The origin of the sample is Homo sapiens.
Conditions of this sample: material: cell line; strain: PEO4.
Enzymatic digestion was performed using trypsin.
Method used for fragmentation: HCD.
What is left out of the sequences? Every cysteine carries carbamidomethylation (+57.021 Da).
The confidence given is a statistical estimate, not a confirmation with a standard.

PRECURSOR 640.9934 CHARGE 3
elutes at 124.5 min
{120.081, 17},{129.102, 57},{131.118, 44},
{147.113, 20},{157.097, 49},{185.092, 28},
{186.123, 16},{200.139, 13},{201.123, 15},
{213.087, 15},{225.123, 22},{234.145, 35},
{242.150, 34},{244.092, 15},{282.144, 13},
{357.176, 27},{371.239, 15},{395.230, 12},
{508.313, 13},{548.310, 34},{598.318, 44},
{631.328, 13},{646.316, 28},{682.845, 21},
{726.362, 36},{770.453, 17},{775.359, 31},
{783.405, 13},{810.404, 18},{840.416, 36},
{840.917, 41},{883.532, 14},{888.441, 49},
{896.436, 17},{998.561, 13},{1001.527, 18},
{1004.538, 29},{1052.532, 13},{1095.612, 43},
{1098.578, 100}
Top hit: LQDLSSCITQGKDAAVSK (confidence 0.90)
Molecular formula: C79H137N23O30S
Calculated monoisotopic mass: 1919.9622 Da
Error: -2.0 ppm
Protein: Protein PML (PML, P29590)
Residues: 383-400
Precursor neutral mass: 1919.958 Da
Stretches of unproven order: L1-Q2, S6-I8, T9-V16
Peak identities:
{120.081, 17} = unknown,{129.102, 57} = y1-H2O,{131.118, 44} = unknown,
{147.113, 20} = y1,{157.097, 49} = unknown,{185.092, 28} = unknown,
{186.123, 16} = unknown,{200.139, 13} = unknown,{201.123, 15} = unknown,
{213.087, 15} = unknown,{225.123, 22} = b2-NH3,{234.145, 35} = y2,
{242.150, 34} = b2,{244.092, 15} = unknown,{282.144, 13} = unknown,
{357.176, 27} = b3,{371.239, 15} = unknown,{395.230, 12} = unknown,
{508.313, 13} = unknown,{548.310, 34} = unknown,{598.318, 44} = unknown,
{631.328, 13} = unknown,{646.316, 28} = unknown,{682.845, 21} = y13++,
{726.362, 36} = y14++,{770.453, 17} = unknown,{775.359, 31} = unknown,
{783.405, 13} = unknown,{810.404, 18} = unknown,{840.416, 36} = y16++,
{840.917, 41} = y16++ iso1,{883.532, 14} = unknown,{888.441, 49} = unknown,
{896.436, 17} = unknown,{998.561, 13} = unknown,{1001.527, 18} = unknown,
{1004.538, 29} = y10,{1052.532, 13} = unknown,{1095.612, 43} = unknown,
{1098.578, 100} = unknown